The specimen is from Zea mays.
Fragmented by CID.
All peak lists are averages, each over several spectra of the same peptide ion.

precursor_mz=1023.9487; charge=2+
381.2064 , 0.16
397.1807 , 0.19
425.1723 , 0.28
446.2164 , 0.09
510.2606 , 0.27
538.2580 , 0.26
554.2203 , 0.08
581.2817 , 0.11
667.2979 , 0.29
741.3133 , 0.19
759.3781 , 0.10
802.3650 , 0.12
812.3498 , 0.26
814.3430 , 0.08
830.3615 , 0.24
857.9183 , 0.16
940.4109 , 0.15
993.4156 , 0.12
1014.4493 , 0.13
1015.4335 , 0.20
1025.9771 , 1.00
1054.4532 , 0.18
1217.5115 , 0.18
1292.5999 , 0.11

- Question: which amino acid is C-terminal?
  Lysine [K].

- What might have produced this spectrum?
  GYGFIEYYNQAC[+57.0215]AEYAK (99%)

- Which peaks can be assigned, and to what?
  667.2979: b6, 425.1723: b4, 510.2606: y4, 538.2580: b5, 812.3498: y7, 830.3615: b7, 1015.4335: precursor-NH3^2+, 741.3133: y6, 397.1807: a4, 1054.4532: y9, 1217.5115: y10, 381.2064: y3, 940.4109: y8, 802.3650: a7, 993.4156: b8, 581.2817: y5

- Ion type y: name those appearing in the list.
  y3, y4, y5, y6, y7, y8, y9 and y10.